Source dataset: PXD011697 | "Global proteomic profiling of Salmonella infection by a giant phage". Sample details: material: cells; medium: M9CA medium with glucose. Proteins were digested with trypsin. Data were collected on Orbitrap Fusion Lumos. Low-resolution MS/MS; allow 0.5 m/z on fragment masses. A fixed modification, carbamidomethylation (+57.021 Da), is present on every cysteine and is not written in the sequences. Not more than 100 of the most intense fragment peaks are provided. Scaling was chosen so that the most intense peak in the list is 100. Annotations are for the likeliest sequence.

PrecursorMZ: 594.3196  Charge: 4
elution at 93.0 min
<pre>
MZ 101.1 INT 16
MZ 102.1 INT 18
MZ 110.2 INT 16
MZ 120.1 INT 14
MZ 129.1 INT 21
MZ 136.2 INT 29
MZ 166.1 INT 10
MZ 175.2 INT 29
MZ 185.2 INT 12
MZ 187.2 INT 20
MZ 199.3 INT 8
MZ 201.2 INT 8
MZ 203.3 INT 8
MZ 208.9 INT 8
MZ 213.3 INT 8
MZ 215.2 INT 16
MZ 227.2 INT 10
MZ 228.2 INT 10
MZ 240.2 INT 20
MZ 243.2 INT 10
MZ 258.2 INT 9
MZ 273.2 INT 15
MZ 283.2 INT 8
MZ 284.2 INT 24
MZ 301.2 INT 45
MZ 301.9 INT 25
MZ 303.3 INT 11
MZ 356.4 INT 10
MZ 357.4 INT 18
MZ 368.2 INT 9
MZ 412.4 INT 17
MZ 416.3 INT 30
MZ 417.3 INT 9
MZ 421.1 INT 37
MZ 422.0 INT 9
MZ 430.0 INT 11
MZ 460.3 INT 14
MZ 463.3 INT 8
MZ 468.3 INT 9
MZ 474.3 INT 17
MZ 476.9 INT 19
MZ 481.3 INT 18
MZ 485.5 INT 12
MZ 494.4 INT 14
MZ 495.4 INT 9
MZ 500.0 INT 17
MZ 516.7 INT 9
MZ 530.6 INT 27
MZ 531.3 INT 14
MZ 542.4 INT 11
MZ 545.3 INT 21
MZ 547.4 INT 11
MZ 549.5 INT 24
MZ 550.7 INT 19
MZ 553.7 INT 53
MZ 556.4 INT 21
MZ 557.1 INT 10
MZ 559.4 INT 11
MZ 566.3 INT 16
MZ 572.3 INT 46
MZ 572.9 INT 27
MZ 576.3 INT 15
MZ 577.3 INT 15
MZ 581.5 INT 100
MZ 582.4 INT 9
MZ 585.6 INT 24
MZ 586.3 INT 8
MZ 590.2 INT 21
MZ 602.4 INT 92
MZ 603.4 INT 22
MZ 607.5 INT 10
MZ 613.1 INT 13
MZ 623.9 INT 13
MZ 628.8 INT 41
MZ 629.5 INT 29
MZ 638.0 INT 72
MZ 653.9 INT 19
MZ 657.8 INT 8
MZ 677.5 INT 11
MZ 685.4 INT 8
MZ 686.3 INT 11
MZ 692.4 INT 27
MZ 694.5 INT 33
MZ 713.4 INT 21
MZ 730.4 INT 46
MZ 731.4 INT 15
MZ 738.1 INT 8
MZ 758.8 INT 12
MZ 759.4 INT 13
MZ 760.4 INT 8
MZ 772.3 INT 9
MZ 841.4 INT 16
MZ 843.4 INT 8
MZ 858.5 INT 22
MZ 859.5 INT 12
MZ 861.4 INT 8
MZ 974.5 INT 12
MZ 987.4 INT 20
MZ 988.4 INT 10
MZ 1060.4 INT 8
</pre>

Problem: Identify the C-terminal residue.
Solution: Arginine (R).

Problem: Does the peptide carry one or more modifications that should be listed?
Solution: No, none.

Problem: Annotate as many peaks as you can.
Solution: 110.2 -> Imm-H, 120.1 -> Imm-F, 175.2 -> y1, 208.9 -> b3++ or y3++, 273.2 -> a2 or y4++, 283.2 -> b2-H2O, 301.2 -> b2, 303.3 -> y2, 416.3 -> y3, 417.3 -> y3 M+1, 463.3 -> b11+++, 474.3 -> b7++, 545.3 -> y4, 572.3 -> b9-H2O++, 581.5 -> b9++, 602.4 -> y5, 603.4 -> y5 M+1, 607.5 -> y10++, 628.8 -> b10-H2O++, 638.0 -> b10++, 685.4 -> b5, 694.5 -> b11++, 730.4 -> y6, 731.4 -> y6 M+1, 858.5 -> y7, 859.5 -> y7 M+1, 1060.4 -> b8

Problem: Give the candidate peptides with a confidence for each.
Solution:
#1 YHDLRDFLTLLEQQGELKR (confident, 99%)

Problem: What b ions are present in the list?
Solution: b2, b5, b7, b8, b9, b10 and b11.

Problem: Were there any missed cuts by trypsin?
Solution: Missed cleavage count: 2; located after R5 and K18.

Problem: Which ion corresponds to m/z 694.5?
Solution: At m/z 694.5 the ion is b11++, which denotes the first 11 residues (YHDLRDFLTLL), charge 2+.